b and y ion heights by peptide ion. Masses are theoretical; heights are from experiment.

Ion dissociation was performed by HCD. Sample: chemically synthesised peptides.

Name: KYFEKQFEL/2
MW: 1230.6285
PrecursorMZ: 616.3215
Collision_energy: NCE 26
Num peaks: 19
132.10 94 y1
261.14 121 y2
292.17 324 b2
408.21 121 y3
412.72 54 b6++
439.23 135 b3
486.25 148 b7++
536.27 94 y4
550.77 999 b8++
552.27 27 y8++
568.28 297 b4
664.37 243 y5
696.37 229 b5
793.41 202 y6
824.43 216 b6
940.48 715 y7
971.50 243 b7
1100.54 81 b8
1103.54 607 y8

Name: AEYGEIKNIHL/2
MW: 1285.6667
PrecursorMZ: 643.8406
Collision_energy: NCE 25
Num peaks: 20
201.09 240 b2
269.16 280 y2
364.15 60 b3
382.24 20 y3
421.17 40 b4
433.76 10 y7++
462.27 120 y8++
496.29 80 y4
543.80 999 y9++
550.21 90 b5
578.29 599 b10++
608.32 130 y10++
624.38 160 y5
663.30 50 b6
737.47 120 y6
866.51 40 y7
905.44 30 b8
923.53 150 y8
1018.52 180 b9
1086.59 120 y9

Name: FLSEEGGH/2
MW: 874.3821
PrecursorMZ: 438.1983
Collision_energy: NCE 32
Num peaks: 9
156.08 649 y1
213.10 210 y2
261.16 150 b2
270.12 400 y3
348.19 10 b3
399.16 260 y4
528.20 90 y5
615.24 999 y6
728.32 150 y7

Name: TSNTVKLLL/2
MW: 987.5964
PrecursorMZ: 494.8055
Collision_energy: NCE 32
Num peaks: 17
132.10 999 y1
189.09 794 b2
245.19 397 y2
303.13 150 b3
343.74 27 y6++
358.27 41 y3
372.72 68 b7++
404.18 219 b4
486.36 671 y4
503.25 219 b5
585.43 424 y5
631.34 110 b6
686.48 301 y6
744.43 876 b7
800.52 342 y7
857.51 164 b8
887.56 96 y8

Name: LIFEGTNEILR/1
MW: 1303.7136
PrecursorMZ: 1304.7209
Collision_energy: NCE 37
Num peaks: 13
175.12 999 y1
227.18 679 b2
288.20 210 y2
374.24 170 b3
401.29 440 y3
503.29 90 b4
530.33 150 y4
644.37 140 y5
802.44 859 y7
904.44 240 b8
931.48 80 y8
1017.53 60 b9
1078.55 80 y9